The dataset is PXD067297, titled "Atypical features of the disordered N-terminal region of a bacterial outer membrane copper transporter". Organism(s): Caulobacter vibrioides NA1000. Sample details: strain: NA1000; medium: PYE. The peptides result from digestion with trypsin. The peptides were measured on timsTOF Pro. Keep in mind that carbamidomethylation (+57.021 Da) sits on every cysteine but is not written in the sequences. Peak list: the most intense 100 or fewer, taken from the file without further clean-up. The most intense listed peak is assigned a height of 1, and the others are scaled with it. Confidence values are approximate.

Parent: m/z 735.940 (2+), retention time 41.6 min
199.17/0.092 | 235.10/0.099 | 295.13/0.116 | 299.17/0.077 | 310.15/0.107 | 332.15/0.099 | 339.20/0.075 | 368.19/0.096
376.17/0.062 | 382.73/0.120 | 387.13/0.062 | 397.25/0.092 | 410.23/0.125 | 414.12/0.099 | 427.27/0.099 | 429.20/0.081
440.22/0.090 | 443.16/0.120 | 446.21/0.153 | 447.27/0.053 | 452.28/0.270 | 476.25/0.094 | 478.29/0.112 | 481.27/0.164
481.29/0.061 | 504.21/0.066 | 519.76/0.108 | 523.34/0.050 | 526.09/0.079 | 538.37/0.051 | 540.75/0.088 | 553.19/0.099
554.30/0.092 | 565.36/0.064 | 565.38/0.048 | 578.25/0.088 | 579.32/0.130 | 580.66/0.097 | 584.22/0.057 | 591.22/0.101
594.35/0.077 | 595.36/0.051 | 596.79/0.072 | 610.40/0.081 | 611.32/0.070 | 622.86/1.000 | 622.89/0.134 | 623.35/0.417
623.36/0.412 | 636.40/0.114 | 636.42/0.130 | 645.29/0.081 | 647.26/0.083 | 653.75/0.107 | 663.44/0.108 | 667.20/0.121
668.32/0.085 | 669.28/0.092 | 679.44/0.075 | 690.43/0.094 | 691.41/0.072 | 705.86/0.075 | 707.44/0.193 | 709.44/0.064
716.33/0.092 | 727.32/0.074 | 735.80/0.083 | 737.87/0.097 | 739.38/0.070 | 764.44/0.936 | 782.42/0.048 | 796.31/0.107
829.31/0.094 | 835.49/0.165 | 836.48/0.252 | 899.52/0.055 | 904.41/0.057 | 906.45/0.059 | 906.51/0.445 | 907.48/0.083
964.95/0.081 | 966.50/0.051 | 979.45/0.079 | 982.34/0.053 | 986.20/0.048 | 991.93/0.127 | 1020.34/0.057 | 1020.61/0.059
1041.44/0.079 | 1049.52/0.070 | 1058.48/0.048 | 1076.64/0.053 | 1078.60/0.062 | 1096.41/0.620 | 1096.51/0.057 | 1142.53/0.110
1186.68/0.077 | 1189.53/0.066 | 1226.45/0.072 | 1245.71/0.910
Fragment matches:
mz,ion
554.30,y6
764.44,y8
382.73,y8(2+)
835.49,y9
906.51,y10
1076.64,y12
622.86,y14(2+)
452.28,b5
565.38,b6
636.40,b7
707.44,b8
440.22,y5-NH3
679.44,a8
339.20,IPAG internal
481.27,PAGLAA internal
623.35,y14(2+) isotope
Interpretation: LIPAGLAAPLPAGGPR [0.90]
Modifications: none
Calculated monoisotopic mass: 1469.8718 Da
Cleavages seen: 7 of 15
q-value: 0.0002
Protein match: Molybdopterin molybdenumtransferase (CCNA_03315, A0A0H3CCZ0)
Taxon: Caulobacter vibrioides